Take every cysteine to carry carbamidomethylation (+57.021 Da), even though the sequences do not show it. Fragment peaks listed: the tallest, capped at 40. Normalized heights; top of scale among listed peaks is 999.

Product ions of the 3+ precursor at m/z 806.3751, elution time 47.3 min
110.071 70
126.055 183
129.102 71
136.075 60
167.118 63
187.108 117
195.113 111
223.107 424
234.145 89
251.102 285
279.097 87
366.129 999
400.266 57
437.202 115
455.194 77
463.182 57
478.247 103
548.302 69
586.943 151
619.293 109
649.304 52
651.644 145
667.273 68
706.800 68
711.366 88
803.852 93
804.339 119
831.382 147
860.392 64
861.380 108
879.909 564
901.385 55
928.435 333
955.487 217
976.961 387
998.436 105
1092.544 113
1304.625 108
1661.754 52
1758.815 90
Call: SYDVPPPPMEPDHPFYSNISK - 99%
Chemical formula: C111H157N25O34S
Calculated monoisotopic mass: 2416.1045 Da
Explained intensity: 75%
Stretches of unproven order: S1-Y2, P8-E10, P11-D12, P14-F15, S17-I19, S20-K21
Peak identities:
110.071 70 H immonium
126.055 183 ?
129.102 71 y1-H2O+
136.075 60 Y immonium
167.118 63 int PP-CO
187.108 117 ?
195.113 111 int PP
223.107 424 a2+
234.145 89 y2+
251.102 285 b2+
279.097 87 int YD
366.129 999 b3+
400.266 57 ?
437.202 115 ?
455.194 77 int PPME
463.182 57 ?
478.247 103 y8++
548.302 69 y5+
586.943 151 ?
619.293 109 ?
649.304 52 int PPPPME
651.644 145 ?
667.273 68 int PPMEPD
706.800 68 ?
711.366 88 y6+
803.852 93 ?
804.339 119 ?
831.382 147 y14++
860.392 64 ?
861.380 108 ?
879.909 564 y15++
901.385 55 ?
928.435 333 y16++
955.487 217 y8+
976.961 387 y17++
998.436 105 ?
1092.544 113 y9+
1304.625 108 y11+
1661.754 52 y14+
1758.815 90 y15+

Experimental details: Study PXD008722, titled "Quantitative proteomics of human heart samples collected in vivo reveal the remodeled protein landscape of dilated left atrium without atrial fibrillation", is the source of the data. Species: Homo sapiens. Sample details: material: right atrium biopsy; clinical group: mitral valve regurgitation; fraction: 4. The sample was digested using trypsin. The spectra come from Q Exactive, and fragmentation was by HCD.